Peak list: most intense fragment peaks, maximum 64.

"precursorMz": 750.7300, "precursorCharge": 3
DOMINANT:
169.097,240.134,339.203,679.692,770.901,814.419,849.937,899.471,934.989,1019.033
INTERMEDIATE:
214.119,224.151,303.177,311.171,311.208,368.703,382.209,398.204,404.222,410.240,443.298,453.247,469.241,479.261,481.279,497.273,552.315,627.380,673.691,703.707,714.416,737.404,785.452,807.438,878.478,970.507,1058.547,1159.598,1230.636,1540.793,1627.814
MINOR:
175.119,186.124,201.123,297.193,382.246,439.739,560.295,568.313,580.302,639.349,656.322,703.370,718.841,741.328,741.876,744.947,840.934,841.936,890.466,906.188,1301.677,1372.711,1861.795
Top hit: AAAPAAVASPAAAATSADASPSPAKK 99%
Modifications: none; Formula: C96H160N28O34; Calculated monoisotopic mass: 2249.1652 Da; Explained intensity: 80%; Bonds covered: 18 of 25; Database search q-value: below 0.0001; Measured neutral mass: 2249.168 Da
Ion assignments:
- 169.10: int(AP)
- 186.12: a3
- 214.12: b3
- 240.13: int(AAP)
- 297.19: int(PAK)
- 311.17: b4
- 339.20: int(PAAV)
- 382.21: b5
- 410.24: int(PAAVA)
- 443.30: y4
- 453.25: b6
- 481.28: int(PSPAK)
- 497.27: int(PAAVAS)
- 552.32: b7
- 580.30: y12 2+
- 627.38: y6
- 679.69: y23 3+
- 703.37: y24 3+
- 714.42: y7
- 770.90: y17 2+
- 785.45: y8
- 807.44: b10
- 814.42: y18 2+
- 840.93: y19-H2O 2+
- 849.94: y19 2+
- 878.48: b11
- 890.47: y20-H2O 2+
- 899.47: y20 2+
- 934.99: y21 2+
- 970.51: y22 2+
- 1019.03: y23 2+
- 1058.55: y11
- 1159.60: y12
- 1230.64: y13
- 1301.68: y14
- 1372.71: y15
- 1540.79: y17

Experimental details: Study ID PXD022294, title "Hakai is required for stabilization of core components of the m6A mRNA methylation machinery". The biological source of the sample is Drosophila melanogaster. Proteins were digested with trypsin. The spectra come from Q Exactive Plus, and fragmentation was by HCD.